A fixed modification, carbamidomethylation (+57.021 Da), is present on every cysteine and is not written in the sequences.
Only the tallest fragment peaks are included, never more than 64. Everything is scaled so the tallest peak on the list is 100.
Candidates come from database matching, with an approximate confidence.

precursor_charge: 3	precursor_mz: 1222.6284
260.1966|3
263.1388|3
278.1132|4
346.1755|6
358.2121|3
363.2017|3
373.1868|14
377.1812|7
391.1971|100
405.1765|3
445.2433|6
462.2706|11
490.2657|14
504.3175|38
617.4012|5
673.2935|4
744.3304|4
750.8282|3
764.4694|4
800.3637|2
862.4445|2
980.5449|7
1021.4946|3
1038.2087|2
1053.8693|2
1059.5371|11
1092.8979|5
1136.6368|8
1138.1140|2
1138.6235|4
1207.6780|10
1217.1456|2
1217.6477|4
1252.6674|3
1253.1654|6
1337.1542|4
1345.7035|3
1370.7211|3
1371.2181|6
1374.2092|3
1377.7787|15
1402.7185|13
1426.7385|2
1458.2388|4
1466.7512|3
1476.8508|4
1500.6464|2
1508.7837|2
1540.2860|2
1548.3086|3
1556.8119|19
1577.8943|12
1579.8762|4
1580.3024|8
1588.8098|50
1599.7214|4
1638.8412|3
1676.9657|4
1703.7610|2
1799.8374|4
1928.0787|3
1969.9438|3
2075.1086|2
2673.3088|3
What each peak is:
ion	m/z
y2	260.20
internal YV	263.14
internal NY	278.11
internal FLP	358.21
a3	363.20
b3-18	373.19
internal NYV	377.18
b3	391.20
a4	462.27
b4	490.27
y4	504.32
y5	617.40
y6	764.47
b7	862.44
y8	980.54
y10	1136.64
y22(2+)	1138.11
y22(2+) isotope	1138.62
y11	1207.68
y24(2+)	1217.15
y24(2+) isotope	1217.65
y25(2+)	1252.67
y25(2+) isotope	1253.17
y27(2+)	1345.70
y29-64(2+)	1370.72
y29-64(2+) isotope	1371.22
y28(2+)	1374.21
y13	1377.78
y29(2+)	1402.72
y30-17(2+)	1458.24
y30(2+)	1466.75
y14	1476.85
y31(2+)	1540.29
y32-64(2+)	1556.81
y15	1577.89
y32-17(2+)	1580.30
y32(2+)	1588.81
y16	1676.97
y19	1928.08
y20	2075.11
Possible identities:
- INYVPFQGGGEASASIM(ox)GGHVTVGIAGVSEFLPFIK: 0.99
Formula: C168H257N41O49S
Precursor error: +0.9 ppm
Explained intensity: 82%
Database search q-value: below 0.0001
Protein match: Probable extra-cytoplasmic solute receptor,putative component of transport system, tripartite tricarboxylate transport (TTT) family (H16_A3718, Q0K5E7)
Residues: 183-218
Protein's organism: Cupriavidus necator
Order taken from the database: I1-Y3, G10-E11, S13-A14, S15-I16, G18-H20, G24-I25, G27-V28, S29-E30, P33-F34, I35-K36

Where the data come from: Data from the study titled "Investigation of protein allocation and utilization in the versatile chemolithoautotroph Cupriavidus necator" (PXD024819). Species of origin: Cupriavidus necator H16. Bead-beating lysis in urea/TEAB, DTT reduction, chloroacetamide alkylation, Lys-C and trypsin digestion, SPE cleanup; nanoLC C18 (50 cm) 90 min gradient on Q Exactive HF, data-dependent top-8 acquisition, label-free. Sample conditions: strain: H16 (DSM 428); genome: GCA_000009285.2; material: whole cells; setting: chemostat steady state; medium: minimal medium, ammonium limitation (fructose carbon source); dilution rate: 0.25 per hour. The protein sample was treated with trypsin for digestion. Which instrument and fragmentation? Q Exactive HF and HCD.